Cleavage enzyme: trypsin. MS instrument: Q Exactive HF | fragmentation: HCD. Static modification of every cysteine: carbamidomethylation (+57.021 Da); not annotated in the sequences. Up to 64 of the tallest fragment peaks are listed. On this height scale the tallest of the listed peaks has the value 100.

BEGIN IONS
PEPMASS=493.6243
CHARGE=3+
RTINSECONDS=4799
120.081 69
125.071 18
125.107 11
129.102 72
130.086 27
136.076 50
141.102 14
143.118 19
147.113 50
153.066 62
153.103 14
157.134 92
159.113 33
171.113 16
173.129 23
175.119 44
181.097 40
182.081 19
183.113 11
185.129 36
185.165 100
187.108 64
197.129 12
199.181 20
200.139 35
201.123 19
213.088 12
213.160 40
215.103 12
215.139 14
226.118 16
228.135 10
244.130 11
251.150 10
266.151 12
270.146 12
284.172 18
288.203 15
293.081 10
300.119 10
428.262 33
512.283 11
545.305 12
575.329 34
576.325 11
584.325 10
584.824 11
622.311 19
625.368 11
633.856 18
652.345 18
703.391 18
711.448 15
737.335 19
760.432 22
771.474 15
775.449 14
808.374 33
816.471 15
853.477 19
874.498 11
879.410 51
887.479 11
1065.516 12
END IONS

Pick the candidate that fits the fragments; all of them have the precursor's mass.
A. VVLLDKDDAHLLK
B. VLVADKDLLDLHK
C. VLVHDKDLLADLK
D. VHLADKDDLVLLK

B, i.e. VLVADKDLLDLHK. Matched b and y ions by option: 2 for A, 8 for B, 4 for C and 1 for D.

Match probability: 0.99
Peak labels:
m/z 185.165: a2
m/z 129.102: y1-H2O
m/z 147.113: y1
m/z 213.160: b2
m/z 130.086: y1-NH3
m/z 853.477: y7
m/z 633.856: y11++
m/z 284.172: y2
m/z 625.368: y5
m/z 512.283: y4
m/z 584.824: y10++ isotope
m/z 584.325: y10++
Likely interfering peptide: ALETSVAADFYHR [z=3] - y1 175.119, b2 185.129, y4 622.311, y5 737.335, y6 808.374, y7 879.410, y9 1065.516